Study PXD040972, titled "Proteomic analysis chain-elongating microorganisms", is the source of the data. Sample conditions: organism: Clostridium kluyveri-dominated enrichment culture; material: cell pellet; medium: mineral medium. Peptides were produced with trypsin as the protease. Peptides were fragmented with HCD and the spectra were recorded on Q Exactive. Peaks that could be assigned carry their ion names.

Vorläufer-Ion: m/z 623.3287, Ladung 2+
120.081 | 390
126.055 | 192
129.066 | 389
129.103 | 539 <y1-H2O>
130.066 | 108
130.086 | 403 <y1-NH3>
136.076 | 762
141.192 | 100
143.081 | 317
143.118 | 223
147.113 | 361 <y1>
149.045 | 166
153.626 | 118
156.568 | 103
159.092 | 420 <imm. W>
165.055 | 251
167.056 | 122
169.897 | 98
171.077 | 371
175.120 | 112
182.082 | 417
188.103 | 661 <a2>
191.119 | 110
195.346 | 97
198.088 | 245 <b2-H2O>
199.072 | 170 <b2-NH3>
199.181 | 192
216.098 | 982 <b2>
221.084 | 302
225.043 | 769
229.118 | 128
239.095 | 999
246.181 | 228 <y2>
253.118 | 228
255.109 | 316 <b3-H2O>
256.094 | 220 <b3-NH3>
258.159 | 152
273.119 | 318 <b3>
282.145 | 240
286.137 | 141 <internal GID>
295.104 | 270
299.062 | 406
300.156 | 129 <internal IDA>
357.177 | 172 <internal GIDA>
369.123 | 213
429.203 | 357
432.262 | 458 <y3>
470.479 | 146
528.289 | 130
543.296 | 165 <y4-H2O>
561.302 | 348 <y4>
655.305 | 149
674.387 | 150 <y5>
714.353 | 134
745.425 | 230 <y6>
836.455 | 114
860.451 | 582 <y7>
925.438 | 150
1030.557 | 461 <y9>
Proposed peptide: NTGIDAIEWVK
Assignment confidence: 99%
Modifications: none
Theoretical neutral mass: 1244.6401 Da
Mass error: +2.2 ppm
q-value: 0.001
Observed mass: 1244.643 Da